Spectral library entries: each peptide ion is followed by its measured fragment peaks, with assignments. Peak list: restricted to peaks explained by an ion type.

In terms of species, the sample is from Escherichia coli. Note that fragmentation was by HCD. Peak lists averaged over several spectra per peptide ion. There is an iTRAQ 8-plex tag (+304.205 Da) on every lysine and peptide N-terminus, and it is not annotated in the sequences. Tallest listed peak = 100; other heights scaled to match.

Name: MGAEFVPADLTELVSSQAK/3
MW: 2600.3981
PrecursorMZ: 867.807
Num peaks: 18
101.072 20 imm Q
102.056 12 imm E
104.054 10 imm M
284.126 58 int. PAD
305.211 40 tag ion
397.208 10 int. PADL
436.255 9 b1
451.318 59 y1
522.356 24 y2
693.368 23 b4
720.428 29 y4-NH3
737.450 14 y4
824.483 30 y5
840.429 44 b5
923.554 14 y6
939.495 100 b6
1222.615 16 b9
1223.600 10 b9 M+1
Probability: 0.98

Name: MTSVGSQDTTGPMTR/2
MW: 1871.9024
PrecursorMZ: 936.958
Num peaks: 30
175.120 43 y1
259.141 9 y2-NH3
305.209 29 tag ion
408.257 21 a1
436.251 100 b1
487.234 8 y4-NH3
504.264 11 y4
509.303 7 a2
519.289 11 b2-H2O
537.299 23 b2
544.255 12 y5-NH3
561.283 21 y5
606.320 16 b3-H2O
624.332 31 b3
662.330 9 y6
695.401 8 a4
705.391 9 b4-H2O
723.401 14 b4
763.378 84 y7
780.423 10 b5
878.404 10 y8
927.959 15 precursor-H2O++
928.451 19 precursor-NH3++
1093.504 9 y10
1094.494 7 y10 M+1
1110.538 19 b8
1150.520 51 y11
1249.585 15 y12
1336.610 32 y13
1437.672 78 y14
Probability: 0.99

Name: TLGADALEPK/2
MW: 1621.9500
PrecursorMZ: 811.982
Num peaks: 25
305.212 17 tag ion
406.262 30 b1
451.320 17 y1
491.350 7 a2
501.335 7 b2-H2O
519.346 17 b2
548.373 100 y2
576.368 14 b3
619.411 4 a4
647.406 11 b4
659.406 8 y3-H2O
677.415 7 y3
744.421 4 b5-H2O
762.433 37 b5
790.495 5 y4
802.975 6 precursor-H2O++
833.471 30 b6
861.536 9 y5
918.565 3 a7
946.555 21 b7
976.563 3 y6
1047.599 4 y7
1075.600 29 b8
1104.623 8 y8
1217.708 5 y9
Probability: 0.99

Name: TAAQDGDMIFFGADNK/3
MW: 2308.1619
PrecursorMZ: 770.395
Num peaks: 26
101.072 11 imm Q
104.054 52 imm M
205.098 12 int. FG
267.151 16 int. FF-CO
288.084 9 int. DGD
295.146 9 int. FF
305.211 21 tag ion
352.168 6 int. FFG
391.164 4 int. FGAD
406.259 16 b1
451.318 32 y1
459.287 5 b2-H2O
477.297 21 b2
548.333 23 b3
565.362 30 y2
676.394 18 b4
680.389 18 y3
751.425 14 y4
791.415 20 b5
808.448 40 y5
955.517 16 y6
963.471 100 b7
1066.515 6 a8
1094.512 65 b8
1102.588 12 y7
1207.598 20 b9
Probability: 0.99